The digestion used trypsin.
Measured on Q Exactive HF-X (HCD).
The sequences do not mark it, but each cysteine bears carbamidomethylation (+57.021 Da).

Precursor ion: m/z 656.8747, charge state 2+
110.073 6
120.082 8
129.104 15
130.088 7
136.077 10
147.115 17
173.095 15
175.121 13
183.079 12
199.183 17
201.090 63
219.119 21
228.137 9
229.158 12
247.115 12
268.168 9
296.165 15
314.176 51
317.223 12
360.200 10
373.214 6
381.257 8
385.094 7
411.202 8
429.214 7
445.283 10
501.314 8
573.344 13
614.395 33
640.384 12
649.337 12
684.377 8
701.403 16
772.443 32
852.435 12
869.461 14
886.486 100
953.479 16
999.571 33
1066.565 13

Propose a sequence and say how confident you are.
#1 EALINAQQQGIK	99%

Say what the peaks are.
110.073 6 ?
120.082 8 ?
129.104 15 y1-18
130.088 7 y1-17
136.077 10 ?
147.115 17 y1
173.095 15 a2
175.121 13 ?
183.079 12 b2-18
199.183 17 ?
201.090 63 b2
219.119 21 ?
228.137 9 int(IN)
229.158 12 ?
247.115 12 ?
268.168 9 ?
296.165 15 b3-18
314.176 51 b3
317.223 12 y3
360.200 10 ?
373.214 6 ?
381.257 8 ?
385.094 7 ?
411.202 8 ?
429.214 7 ?
445.283 10 y4
501.314 8 ?
573.344 13 y5
614.395 33 ?
640.384 12 ?
649.337 12 ?
684.377 8 y6-17
701.403 16 y6
772.443 32 y7
852.435 12 ?
869.461 14 y8-17
886.486 100 y8
953.479 16 ?
999.571 33 y9
1066.565 13 ?